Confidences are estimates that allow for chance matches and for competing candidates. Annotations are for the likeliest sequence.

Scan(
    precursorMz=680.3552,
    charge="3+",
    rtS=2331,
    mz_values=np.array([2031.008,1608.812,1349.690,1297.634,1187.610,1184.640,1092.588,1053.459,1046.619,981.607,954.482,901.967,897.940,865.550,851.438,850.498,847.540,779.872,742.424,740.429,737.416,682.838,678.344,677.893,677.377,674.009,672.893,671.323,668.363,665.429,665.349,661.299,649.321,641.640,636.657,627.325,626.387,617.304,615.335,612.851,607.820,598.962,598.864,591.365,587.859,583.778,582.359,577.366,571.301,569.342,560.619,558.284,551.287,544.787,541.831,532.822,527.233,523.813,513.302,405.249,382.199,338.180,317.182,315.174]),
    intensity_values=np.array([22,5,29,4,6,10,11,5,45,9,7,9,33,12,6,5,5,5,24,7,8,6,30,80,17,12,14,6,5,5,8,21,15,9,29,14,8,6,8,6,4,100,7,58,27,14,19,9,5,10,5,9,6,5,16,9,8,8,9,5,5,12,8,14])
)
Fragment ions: 1297.634 [y(13)] | 649.321 [y(13)++] | 851.438 [y(17)++] | 901.967 [y(18)++ +T] | 338.180 [b(3) +HVT] | 315.174 [b(6)++ +PPP] | 742.424 [b(7) +I] | 1608.812 [b(16)] | 897.940 [b(18)++ +AD] | 954.482 [b(19)++ +I]
Proposed peptide: HVTPPPIPKSTHGGSDADIL 90%
Modified residues: none
Elemental formula: C90H143N25O29
Mass error: -2.2 ppm
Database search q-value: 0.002
Source protein: Adaptin ear-binding coat-associated protein 1 (Cadr_000029325, A0A5N4C5Q2)
Location: 209-228
Species: Camelus dromedarius

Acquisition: Taxonomy: Camelus dromedarius. Conditions of this sample: run type: fraction series; material: supraoptic nucleus; setting: winter; extract: aqueous 2,5-dihydroxybenzoic acid extract, C18 HPLC fraction. The peptides were analyzed without enzymatic digestion. Data were collected on impact HD.